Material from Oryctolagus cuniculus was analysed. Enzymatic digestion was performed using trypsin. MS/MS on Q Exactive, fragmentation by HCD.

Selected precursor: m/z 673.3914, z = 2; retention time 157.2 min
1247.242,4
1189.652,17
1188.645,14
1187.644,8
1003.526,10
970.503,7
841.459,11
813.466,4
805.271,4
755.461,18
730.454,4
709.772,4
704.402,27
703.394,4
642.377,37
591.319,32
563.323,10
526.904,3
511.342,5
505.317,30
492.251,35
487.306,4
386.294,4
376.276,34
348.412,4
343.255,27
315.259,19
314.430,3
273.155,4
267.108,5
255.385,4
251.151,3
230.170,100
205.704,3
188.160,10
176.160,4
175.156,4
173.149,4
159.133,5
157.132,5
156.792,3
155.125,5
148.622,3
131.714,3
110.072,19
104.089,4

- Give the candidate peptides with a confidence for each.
  [TMT6plex]-LC[Methylthio]VLHEK[TMT6plex] [99%]

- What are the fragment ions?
  imm(H) (110.072), cleaved tag (230.170), internal-LH (251.151), internal-HE (267.108), a1 (315.259), b1 (343.255), y1 (376.276), y2-18 (487.306), b2 (492.251), y2 (505.317), a3 (563.323), b3 (591.319), y3 (642.377), b4 (704.402), y4 (755.461), a5 (813.466), b5 (841.459), b6 (970.503), y6 (1003.526)

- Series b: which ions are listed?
  b1, b2, b3, b4, b5 and b6.

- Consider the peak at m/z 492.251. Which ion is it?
  The peak at m/z 492.251 is b2: the first 2 residues (LC), charge 1+.

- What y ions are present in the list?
  y1, y2, y3, y4 and y6.

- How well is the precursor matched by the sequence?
  The mass error is +1.4 ppm, as the calculated m/z is 673.3904.